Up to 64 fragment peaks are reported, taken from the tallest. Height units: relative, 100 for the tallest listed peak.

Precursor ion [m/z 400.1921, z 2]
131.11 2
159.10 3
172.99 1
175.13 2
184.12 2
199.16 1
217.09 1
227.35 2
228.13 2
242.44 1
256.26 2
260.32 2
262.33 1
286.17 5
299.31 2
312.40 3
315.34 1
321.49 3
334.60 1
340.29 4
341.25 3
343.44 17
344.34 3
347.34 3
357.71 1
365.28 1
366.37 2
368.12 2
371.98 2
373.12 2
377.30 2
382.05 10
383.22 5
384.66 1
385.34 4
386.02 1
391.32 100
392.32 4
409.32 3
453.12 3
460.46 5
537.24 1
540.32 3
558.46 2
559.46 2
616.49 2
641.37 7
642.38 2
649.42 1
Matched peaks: 159.10 = b2 | 175.13 = y1 | 391.32 = prec-H2O²⁺ | 409.32 = y3 | 540.32 = y4 | 641.37 = y5 | 642.38 = y5 13C
Proposed sequence: SATMFSR (confidence 0.95)
Theoretical neutral mass: 798.3694 Da
Share of listed intensity explained: 51%
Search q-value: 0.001

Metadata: Organisms in this study: Bathymodiolus thermophilus and Bathymodiolus azoricus. Sample details: material: gill tissue. Digestion protease: trypsin. Fragments were measured at unit resolution, so match them within 0.5 m/z.